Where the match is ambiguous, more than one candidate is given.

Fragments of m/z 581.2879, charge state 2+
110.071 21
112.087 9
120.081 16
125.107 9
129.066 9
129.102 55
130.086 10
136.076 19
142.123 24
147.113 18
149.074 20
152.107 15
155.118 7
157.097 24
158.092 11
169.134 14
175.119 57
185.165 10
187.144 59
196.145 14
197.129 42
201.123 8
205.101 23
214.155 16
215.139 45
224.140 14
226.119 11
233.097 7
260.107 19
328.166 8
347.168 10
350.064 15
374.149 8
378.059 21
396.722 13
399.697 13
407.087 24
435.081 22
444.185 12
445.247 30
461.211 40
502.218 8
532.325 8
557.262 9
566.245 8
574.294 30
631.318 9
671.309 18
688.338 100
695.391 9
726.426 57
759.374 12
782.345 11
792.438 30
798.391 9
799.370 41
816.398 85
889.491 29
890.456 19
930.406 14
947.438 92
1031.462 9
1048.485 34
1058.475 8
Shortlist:
1. ITMQNLND(cam)R - low, 45%
2. LTMQNLND(cam)R - low, 45%
Neutral mass: 1160.561 Da
Peak identities for the first candidate: 112.087 -> immonium R-NH3 | 158.092 -> y1-NH3+ | 175.119 -> y1+ | 187.144 -> a2+ | 197.129 -> b2-H2O+ | 205.101 -> int(TM-CO) | 215.139 -> b2+ | 233.097 -> int(TM) | 260.107 -> int(MQ) | 328.166 -> b3-H2O+ | 347.168 -> y2+ | 374.149 -> int(MQN) | 399.697 -> y6-H2O++ | 444.185 -> y3-NH3+ | 461.211 -> y3+ | 574.294 -> y4+ | 671.309 -> y5-NH3+ | 688.338 -> y5+ | 799.370 -> y6-NH3+ | 816.398 -> y6+ | 930.406 -> y7-NH3+ | 947.438 -> y7+ | 1031.462 -> y8-NH3+ | 1048.485 -> y8+

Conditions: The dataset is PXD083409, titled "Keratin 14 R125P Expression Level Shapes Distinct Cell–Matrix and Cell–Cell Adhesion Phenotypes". The sample was prepared from Homo sapiens. The sample: material: integrin adhesion complexes from keratinocytes; time: 72 h culture; extract: DTBP-crosslinked integrin adhesion complex isolation, in-gel trypsin digestion. The peptides come from proteins digested with trypsin. The measurements were made on Q Exactive HF.